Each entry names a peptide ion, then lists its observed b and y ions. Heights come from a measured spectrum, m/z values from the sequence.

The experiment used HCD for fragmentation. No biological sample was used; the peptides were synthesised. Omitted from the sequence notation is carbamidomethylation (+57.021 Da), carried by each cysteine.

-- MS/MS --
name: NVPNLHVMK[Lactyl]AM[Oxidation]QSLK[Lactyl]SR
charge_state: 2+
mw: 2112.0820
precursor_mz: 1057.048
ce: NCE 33
       m/e  Intensity        Ion
================================
   175.119         32         y1
   214.119         22         b2
   262.151         17         y2
   662.383         21         y5
   675.357         29         b6
   774.426         14         b7
   788.403         22      y12^2
   790.442         14         y6
   937.477         15         y7
   950.493        100      y15^2
  1008.514         39         y8
  1208.630         25         y9
  1339.671         68        y10
  1438.739         28        y11
  1575.798         30        y12

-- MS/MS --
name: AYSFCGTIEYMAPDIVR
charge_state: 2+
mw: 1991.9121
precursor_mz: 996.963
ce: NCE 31
       m/e  Intensity        Ion
================================
   175.119         53         y1
   235.108         35         b2
   274.187         18         y2
   322.140         24         b3
   387.271         27         y3
   599.351         88         y5
   629.239          2         b5
   670.388         63         y6
   686.260         10         b6
   801.429         40         y7
   836.397          4      y14^2
   961.445          5      y16^2
   964.492         46         y8
  1029.435          4         b9
  1093.535        100         y9
  1206.619         67        y10
  1364.688         21        y12
  1524.719          7        y13

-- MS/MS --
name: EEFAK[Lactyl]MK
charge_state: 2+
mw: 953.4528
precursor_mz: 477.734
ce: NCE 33
       m/e  Intensity        Ion
================================
   147.113         82         y1
   259.092         14         b2
   278.153         10         y2
   477.198        100         b4
   478.269         16         y3
   549.307         15         y4
   696.375          9         y5

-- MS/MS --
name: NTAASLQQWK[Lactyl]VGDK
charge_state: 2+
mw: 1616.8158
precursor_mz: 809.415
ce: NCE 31
       m/e  Intensity        Ion
================================
   147.113         43         y1
   216.098        100         b2
   287.135         54         b3
   319.161         68         y3
   358.172         30         b4
   418.230         53         y4
   445.204         17         b5
   558.288          1         b6
   600.804         10      b10^2
   618.346         51         y5
   630.833          1      y10^2
   666.351          5      y11^2
   686.347         13         b7
   736.362          1      b13^2
   804.425         41         y6
   814.405          1         b8
   932.484         29         y7
  1060.542         40         y8
  1173.626         14         y9
  1260.658         33        y10
  1299.669          1        b11
  1331.695         49        y11
  1402.733         10        y12
  1503.780          1        y13

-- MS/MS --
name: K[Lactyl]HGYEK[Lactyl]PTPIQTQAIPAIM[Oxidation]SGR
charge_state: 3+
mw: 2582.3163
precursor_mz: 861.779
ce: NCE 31
       m/e  Intensity        Ion
================================
   175.119         93         y1
   232.140          3         y2
   338.182         28         b2
   374.195         45       y7^2
   395.204          4         b3
   444.217          8       b6^2
   492.743         12       b7^2
   543.267          8       b8^2
   579.292         11         y5
   648.335         16      b10^2
   701.380          2      y13^2
   712.364          4      b11^2
   747.382        100         y7
   749.906          5      y14^2
   762.888          2      b12^2
   800.430          2      y15^2
   860.466         14         y8
   887.426         24         b6
   931.503         27         y9
   984.479         23         b7
  1059.562         13        y10
  1059.565         13      b18^2
  1085.526         17         b8
  1123.578          4      y20^2
  1160.609         27        y11
  1288.668          8        y12
  1295.663         19        b10
  1423.722          7        b11
  1836.949          2        b15

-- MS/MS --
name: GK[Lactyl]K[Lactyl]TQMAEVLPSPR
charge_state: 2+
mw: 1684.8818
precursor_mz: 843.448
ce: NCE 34
       m/e  Intensity        Ion
================================
   175.119         43         y1
   258.145         25         b2
   272.172          8         y2
   456.257        100         y4
   458.261         43         b3
   569.341         48         y5
   668.409         20         y6
   797.452         31         y7
   868.489         46         y8
   999.529         57         y9
  1127.588         51        y10
  1228.635         93        y11
  1428.752         35        y12

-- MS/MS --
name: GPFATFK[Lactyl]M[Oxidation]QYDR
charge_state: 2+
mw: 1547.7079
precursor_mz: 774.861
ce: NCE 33
       m/e  Intensity        Ion
================================
   155.081        100         b2
   175.119         68         y1
   290.146         12         y2
   302.150         54         b3
   373.187         21         b4
   453.209          9         y3
   474.235          6         b5
   581.268         18         y4
   728.303         23         y5
   928.419         25         y6
  1075.488         31         y7
  1176.535         44         y8
  1247.573         28         y9
  1394.641         13        y10

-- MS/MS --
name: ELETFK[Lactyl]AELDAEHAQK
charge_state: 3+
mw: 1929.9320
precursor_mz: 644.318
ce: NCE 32
       m/e  Intensity        Ion
================================
   138.089          3       y2^2
   147.113        100         y1
   243.134         96         b2
   275.171         18         y2
   346.208         25         y3
   399.691         10       y7^2
   446.227          9       b7^2
   456.233         24       y8^2
   483.267         39         y4
   520.754         28       y9^2
   556.273         89      y10^2
   656.331         37      y11^2
   729.865         24      y12^2
   780.389         17      y13^2
   793.373          3      b13^2
   798.374         49         y7
   901.452          8      y15^2
   911.458         20         y8
  1040.501         32         y9
  1111.538         88        y10
  1311.654          9        y11